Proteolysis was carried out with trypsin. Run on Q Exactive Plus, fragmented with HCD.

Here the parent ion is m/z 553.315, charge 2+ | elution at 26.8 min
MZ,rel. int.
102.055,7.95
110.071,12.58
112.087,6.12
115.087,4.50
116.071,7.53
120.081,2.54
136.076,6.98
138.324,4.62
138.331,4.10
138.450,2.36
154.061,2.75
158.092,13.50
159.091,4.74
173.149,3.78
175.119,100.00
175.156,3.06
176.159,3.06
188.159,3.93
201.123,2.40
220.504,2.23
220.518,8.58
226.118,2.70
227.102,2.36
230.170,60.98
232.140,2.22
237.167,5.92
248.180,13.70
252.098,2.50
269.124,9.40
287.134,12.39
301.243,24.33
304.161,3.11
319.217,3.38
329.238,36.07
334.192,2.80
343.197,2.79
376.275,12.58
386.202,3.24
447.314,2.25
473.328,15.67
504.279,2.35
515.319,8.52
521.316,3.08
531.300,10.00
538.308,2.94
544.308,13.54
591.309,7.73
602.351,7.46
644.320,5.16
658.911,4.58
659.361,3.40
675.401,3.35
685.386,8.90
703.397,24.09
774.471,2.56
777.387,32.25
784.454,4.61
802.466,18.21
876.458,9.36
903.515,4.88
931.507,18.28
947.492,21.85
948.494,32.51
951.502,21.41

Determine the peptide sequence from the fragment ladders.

The precursor ion (m/z 553.315, charge 2+) has a neutral mass of 1104.615 Da.

With water plus a proton (19.018) as the starting point, the y ladder from the C-terminus reads:
y1 175.119: +156.101 = R
y2 304.161: +129.042 = E
y4 504.279: +200.118 = a gap that fits L/I + S, or T + V (order open)
y5 591.309: +87.030 = S
y6 777.387: +186.078 = W
Last y ion to whole peptide (MH+): 328.24 = V with the terminal +229.16

b ladder, read from the N-terminal end, beginning with a proton (1.007):
b1 329.238: +328.231 = V with the terminal +229.16
b2 515.319: +186.081 = W
b3 602.351: +87.032 = S
b4 703.397: +101.046 = T
b5 802.466: +99.069 = V
b6 931.507: +129.041 = E
From the end of the b ladder to the whole peptide (MH+, less water): 156.11 = R

matched_peptide = [TMT6plex]-VWSTVER; calculated_mass = 1104.613 Da.

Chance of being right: 99%
Fragment ions:
- immonium E, 102.06
- immonium R-NH3, 112.09
- y1-NH3, 158.09
- immonium W, 159.09
- y1, 175.12
- internal TV, 201.12
- tag ion, 230.17
- y2-NH3, 287.13
- a1, 301.24
- y2, 304.16
- b1, 329.24
- y3-NH3, 386.20
- y4, 504.28
- b2, 515.32
- prec-H2O++, 544.31
- y5, 591.31
- b3, 602.35
- a4, 675.40
- b4-H2O, 685.39
- b4, 703.40
- a5, 774.47
- y6, 777.39
- b5-H2O, 784.45
- b5, 802.47
- a6, 903.52
- b6, 931.51